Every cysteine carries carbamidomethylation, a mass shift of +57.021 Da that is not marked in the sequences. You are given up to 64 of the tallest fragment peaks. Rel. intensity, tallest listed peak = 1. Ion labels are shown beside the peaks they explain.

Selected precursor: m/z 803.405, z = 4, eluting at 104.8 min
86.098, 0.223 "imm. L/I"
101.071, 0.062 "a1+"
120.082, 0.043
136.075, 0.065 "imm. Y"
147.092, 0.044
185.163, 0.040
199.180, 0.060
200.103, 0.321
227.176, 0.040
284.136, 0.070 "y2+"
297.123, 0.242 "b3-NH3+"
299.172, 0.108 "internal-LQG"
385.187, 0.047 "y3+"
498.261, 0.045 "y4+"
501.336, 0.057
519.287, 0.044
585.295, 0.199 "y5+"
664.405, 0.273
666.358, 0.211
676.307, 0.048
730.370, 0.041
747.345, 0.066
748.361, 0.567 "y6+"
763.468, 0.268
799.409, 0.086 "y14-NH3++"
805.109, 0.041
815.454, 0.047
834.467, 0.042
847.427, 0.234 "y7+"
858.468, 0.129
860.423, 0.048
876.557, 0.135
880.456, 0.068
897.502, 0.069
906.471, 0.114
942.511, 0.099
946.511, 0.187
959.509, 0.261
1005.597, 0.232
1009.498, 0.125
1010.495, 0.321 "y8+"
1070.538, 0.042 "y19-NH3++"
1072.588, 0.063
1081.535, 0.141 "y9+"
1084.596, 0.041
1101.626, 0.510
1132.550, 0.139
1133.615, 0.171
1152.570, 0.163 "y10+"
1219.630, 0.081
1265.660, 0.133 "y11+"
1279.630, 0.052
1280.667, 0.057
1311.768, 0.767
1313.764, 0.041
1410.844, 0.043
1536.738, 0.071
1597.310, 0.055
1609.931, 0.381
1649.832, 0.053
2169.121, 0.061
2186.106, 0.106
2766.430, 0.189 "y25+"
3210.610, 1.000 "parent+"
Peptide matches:
  QGQMPAQEALQGNDKVHLLAAYVYSLTHQ - 90%
Modifications: none
Elemental formula: C141H220N40O44S
Theoretical neutral mass: 3209.5928 Da
Explained intensity: 40%
Cleavages seen: 11 of 28
Residues the ladder does not order: Q1-M4, P5-L18, H28-Q29

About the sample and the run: Sample source (organism): Pseudomonas fluorescens. Experimental condition: material: cells; medium: BHI broth; time: 24 h growth; extract: whole-cell lysate, tryptic digest. Enzyme used for proteolysis: trypsin. Spectra were acquired on TripleTOF 6600.